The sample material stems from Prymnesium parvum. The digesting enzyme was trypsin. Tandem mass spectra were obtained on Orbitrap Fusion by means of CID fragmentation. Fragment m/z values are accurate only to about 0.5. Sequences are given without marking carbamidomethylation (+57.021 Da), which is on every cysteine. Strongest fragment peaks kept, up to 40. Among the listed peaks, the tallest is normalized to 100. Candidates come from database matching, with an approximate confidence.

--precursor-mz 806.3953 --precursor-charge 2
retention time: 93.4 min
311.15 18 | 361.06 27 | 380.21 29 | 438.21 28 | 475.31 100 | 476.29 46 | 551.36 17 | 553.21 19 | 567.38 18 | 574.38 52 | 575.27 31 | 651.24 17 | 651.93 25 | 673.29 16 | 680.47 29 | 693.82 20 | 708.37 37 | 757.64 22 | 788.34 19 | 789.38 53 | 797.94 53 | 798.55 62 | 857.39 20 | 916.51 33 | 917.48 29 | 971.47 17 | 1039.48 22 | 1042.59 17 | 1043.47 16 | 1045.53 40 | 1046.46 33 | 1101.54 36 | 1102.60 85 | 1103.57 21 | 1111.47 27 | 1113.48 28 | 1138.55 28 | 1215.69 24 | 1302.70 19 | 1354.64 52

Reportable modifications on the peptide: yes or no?
Nope.

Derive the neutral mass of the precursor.
1610.776 Da; that is (m/z − 1.00728) times 2.

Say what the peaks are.
311.15 is b2; 380.21 is b3-H2O; 475.31 is y3; 551.36 is y9++; 574.38 is y4; 651.24 is y11++; 673.29 is y5; 788.34 is y6; 916.51 is y7; 1101.54 is y9

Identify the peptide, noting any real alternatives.
FYSLGQQDVVNWR, probability 0.99

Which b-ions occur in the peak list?
b2.

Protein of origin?
Uncharacterized protein (AB1Y20_001363, A0AB34KCC6), residues 229 to 241.